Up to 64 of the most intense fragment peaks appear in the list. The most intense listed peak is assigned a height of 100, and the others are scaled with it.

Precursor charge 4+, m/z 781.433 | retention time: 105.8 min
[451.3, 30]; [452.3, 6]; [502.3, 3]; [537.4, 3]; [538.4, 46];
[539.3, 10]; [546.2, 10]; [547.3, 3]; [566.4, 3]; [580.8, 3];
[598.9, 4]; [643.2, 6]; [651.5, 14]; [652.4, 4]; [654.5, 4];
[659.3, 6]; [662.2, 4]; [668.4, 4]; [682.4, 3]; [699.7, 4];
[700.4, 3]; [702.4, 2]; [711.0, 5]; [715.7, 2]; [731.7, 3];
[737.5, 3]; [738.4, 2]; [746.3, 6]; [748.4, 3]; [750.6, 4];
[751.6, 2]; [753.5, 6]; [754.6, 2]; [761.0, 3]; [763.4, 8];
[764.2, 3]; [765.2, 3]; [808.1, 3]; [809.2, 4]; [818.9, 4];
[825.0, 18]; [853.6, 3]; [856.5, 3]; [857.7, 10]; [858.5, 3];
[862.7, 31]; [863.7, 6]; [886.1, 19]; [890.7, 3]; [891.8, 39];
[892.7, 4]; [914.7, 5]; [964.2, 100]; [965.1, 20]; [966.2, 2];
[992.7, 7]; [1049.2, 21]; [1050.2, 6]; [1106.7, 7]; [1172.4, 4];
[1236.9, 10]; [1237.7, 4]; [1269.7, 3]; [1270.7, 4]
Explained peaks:
  964.2 b17^2+
  538.4 y2
  451.3 y1
  1049.2 b19^2+
  886.1 b15^2+
  651.5 y3
  857.7 b14^2+
  1236.9 b22^2+
  546.2 b3
  539.3 y2 isotope
  992.7 b18^2+
  1106.7 b20^2+
  452.3 y1 isotope
  652.4 y3 isotope
  547.3 b3 isotope
  808.1 b13^2+
Putative peptide: [TMTpro]-LGADVTAVEFLGHVGGVGIDMEISK[TMTpro] (confident)
Modified residues: a TMTpro tag on the N-terminus and a TMTpro tag on K25 | Formula: C127[13C]14H230N30[15N]4O42S | Monoisotopic mass: 3121.6979 Da | Bond coverage: 11 of 24 | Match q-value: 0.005 | From protein: Dihydrolipoyl dehydrogenase, mitochondrial (DLD, P09622) | Position in protein: 235-259 | Measured neutral mass: 3121.703 Da | Order taken from the database: L1-A3, D4-H13, G16-V17, M21-E22

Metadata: Sample species: Homo sapiens. The sample: material: retina (macular punch inferior to fovea); mixed in multiplex: post-mortem interval 12 h and 18 h, 7 donors; fraction: high pH fraction 30% acetonitrile. Proteins were cut into peptides with trypsin. Measured on Orbitrap Eclipse (CID). Expect fragment mass errors of up to 0.5 m/z.